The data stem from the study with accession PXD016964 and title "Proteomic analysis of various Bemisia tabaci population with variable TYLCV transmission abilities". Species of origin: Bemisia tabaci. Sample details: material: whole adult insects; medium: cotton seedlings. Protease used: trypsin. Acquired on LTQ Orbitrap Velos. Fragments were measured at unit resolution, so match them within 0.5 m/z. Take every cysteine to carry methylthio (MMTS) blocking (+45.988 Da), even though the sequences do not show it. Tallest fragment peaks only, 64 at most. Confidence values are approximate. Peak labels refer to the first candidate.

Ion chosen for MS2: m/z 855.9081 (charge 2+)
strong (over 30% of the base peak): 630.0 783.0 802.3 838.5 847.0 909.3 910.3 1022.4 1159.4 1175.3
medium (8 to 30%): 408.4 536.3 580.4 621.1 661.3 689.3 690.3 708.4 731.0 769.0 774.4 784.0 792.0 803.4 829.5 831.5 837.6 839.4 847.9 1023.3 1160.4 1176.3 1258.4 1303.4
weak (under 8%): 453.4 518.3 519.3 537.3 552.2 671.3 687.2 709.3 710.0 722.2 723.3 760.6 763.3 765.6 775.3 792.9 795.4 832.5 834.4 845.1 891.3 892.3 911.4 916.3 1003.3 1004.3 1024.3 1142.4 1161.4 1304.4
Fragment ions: y3 at 408.4; y4-H2O at 518.3; y4 at 536.3; y4 M+1 at 537.3; b5 at 552.2; y11^2+ at 580.4; y12^2+ at 630.0; a6 at 661.3; b6-H2O at 671.3; b6 at 689.3; b6 M+1 at 690.3; y6 at 708.4; y14^2+ at 731.0; a7 or y15^2+ at 774.4; b15^2+ at 783.0; y7 at 795.4; b7 at 802.3; b7 M+1 at 803.4; y8-H2O at 834.4; precursor-H2O^2+ at 847.0; y9-H2O at 891.3; y9-NH3 at 892.3; y9 at 909.3; y9 M+1 at 910.3; b9 at 916.3; b10 at 1003.3; y10-H2O at 1004.3; y10 at 1022.4; y10 M+1 at 1023.3; y11 at 1159.4; y11 M+1 at 1160.4; b12 at 1175.3; b12 M+1 at 1176.3; y12 at 1258.4; b13 at 1303.4; b13 M+1 at 1304.4
Peptide candidates:
  YSSDVHLGGSGDKNFK (0.99)
Modified residues: none | Precursor mass error: +0.4 ppm | Share of listed intensity explained: 74% | Backbone bonds with an ion: 10 of 15 | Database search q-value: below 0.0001 | Neutral mass: 1709.802 Da | Stretches of unproven order: Y1-S2, S3-D4, G11-D12, N14-F15